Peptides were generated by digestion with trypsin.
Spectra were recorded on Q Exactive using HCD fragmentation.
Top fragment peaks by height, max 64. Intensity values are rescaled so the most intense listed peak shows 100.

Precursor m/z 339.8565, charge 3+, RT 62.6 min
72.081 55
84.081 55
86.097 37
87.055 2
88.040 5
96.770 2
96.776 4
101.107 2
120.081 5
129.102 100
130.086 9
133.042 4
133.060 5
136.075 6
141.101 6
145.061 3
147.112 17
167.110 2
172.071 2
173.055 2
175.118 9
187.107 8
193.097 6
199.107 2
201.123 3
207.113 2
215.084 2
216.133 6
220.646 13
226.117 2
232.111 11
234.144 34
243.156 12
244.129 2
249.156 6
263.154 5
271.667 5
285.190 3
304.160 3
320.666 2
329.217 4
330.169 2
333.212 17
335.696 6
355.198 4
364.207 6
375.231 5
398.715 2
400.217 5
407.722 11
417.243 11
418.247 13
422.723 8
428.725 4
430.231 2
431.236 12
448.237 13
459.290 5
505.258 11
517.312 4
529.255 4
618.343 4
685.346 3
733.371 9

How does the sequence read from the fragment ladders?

Precursor m/z 339.8565 at 3+ works out to 1016.548 Da neutral mass.

Stepping through the y ions from the C-terminus, beginning from water plus a proton (19.018):
y1 147.112: +128.094 = K
y2 234.144: +87.032 = S
y3 333.212: +99.068 = V
y4 448.237: +115.025 = D
y5 505.258: +57.021 = G
y6 618.343: +113.085 = L/I
y7 733.371: +115.028 = D
Delta mass, final y ion to intact peptide (MH+): 284.18 = a gap that fits K + R (order open)

b series, read from the N-terminus, beginning at a proton (1.007):
b2 285.190: +284.183 = a gap that fits K + R (order open)
b3 400.217: +115.027 = D
b? 685.346: +285.129 = a gap that fits E + R, or V + W (order open)
Step from the last b ion to MH+ less water: 314.20 = unidentified residues

So far the sequence reads [284.183]DLGDVSK, with masses in place of the unread parts. Leu and Ile weigh the same, so both are written L.

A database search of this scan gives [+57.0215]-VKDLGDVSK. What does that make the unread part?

[+57.0215]-VK weighs 284.185, for the gap of 284.183.
Calculated mass 1016.550 Da; observed 1016.548 Da.

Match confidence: 85%
Peak annotations: y1 +K (147.112), y2 +S (234.144), y3 +V (333.212), y3^2 (167.110), y4 +D (448.237), y5 +G (505.258), y6 +L (618.343), y7 +D (733.371), y8^2 +K (431.236), b2 +[+57.0215]-VK (285.190), b3 +D (400.217), b6 +LGD (685.346), y1-NH3 (130.086), y2-H2O (216.133), y4-H2O (430.231), y5-H2O^2 (244.129), y8-NH3^2 (422.723), a1 (129.102), int(GD-CO) (145.061), int(GD) (173.055), int(VS) (187.107), V immonium (72.081), K-NH3 immonium (84.081), L/I immonium (86.097), D immonium (88.040), K immonium (101.107)